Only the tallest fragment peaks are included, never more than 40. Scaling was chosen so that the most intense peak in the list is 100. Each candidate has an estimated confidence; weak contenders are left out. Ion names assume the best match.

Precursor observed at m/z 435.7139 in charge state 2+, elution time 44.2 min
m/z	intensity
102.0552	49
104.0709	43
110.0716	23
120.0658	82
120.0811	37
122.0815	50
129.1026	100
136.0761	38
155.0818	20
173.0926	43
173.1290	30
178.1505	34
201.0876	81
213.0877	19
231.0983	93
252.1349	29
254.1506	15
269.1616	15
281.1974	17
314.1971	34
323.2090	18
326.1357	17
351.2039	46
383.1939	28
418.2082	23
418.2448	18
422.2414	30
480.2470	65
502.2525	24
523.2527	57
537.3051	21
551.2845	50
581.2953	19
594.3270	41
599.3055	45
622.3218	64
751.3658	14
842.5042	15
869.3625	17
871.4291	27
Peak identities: y1-H2O (102.0552) | y1 (120.0658) | a2 (173.0926) | b2 (201.0876) | y2-H2O (231.0983) | int(PPG) (252.1349) | int(PGV) (254.1506) | int(PPGV) (351.2039) | int(PGVE) (383.1939) | int(PPGVE) (480.2470) | y5 (502.2525) | b6 (523.2527) | y6-H2O (581.2953) | a7 (594.3270) | y6 (599.3055) | b7 (622.3218) | b8 (751.3658)
Candidates, best first:
  AEAPPGVET [0.99]
PTMs: none
Molecular formula: C37H59N9O15
Error: +0.2 ppm
Bonds covered: 6 of 8
Precursor neutral mass: 869.413 Da

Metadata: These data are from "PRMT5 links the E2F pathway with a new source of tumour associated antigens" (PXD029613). Sample source (organism): Homo sapiens. Sample details: strain: HCT116; material: colon cancer cells. The peptides were analyzed without enzymatic digestion. Acquired on Orbitrap Fusion Lumos.